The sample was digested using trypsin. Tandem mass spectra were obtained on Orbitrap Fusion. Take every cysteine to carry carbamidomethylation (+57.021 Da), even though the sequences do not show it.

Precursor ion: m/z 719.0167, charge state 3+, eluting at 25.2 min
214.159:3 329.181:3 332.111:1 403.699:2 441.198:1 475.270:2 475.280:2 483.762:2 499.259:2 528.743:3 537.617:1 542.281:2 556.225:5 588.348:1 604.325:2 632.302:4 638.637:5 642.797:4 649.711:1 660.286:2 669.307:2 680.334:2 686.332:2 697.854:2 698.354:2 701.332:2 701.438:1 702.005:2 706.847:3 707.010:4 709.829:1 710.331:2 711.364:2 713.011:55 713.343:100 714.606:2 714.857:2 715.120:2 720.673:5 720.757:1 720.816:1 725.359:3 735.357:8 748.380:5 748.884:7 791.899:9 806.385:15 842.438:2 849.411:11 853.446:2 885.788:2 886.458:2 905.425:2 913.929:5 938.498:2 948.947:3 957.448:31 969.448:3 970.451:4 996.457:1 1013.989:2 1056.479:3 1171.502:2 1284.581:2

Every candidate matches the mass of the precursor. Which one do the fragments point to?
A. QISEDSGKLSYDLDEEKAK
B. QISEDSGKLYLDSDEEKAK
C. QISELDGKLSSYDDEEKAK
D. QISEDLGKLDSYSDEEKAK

D = QISEDLGKLDSYSDEEKAK. Totals of matched b and y ions: 11 for A, 13 for B, 14 for C and 19 for D.

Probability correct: 0.99
Fragment annotation:
m/z 329.181: b3
m/z 403.699: y7^2
m/z 441.198: b4-NH3
m/z 475.280: y4
m/z 483.762: b9-H2O^2
m/z 528.743: y9^2
m/z 556.225: b5-NH3
m/z 604.325: y5
m/z 638.637: y17^3
m/z 642.797: y11^2
m/z 669.307: b6-NH3
m/z 686.332: b6
m/z 706.847: y12^2
m/z 710.331: b13-NH3^2
m/z 713.011: precursor-H2O^3
m/z 713.343: precursor-NH3^3
m/z 735.357: y13^2
m/z 791.899: y14^2
m/z 806.385: y7
m/z 849.411: y15^2
m/z 905.425: y16-NH3^2
m/z 913.929: y16^2
m/z 957.448: y17^2
m/z 969.448: y8
m/z 996.457: b18-NH3^2
m/z 1013.989: y18^2
m/z 1056.479: y9
m/z 1171.502: y10
m/z 1284.581: y11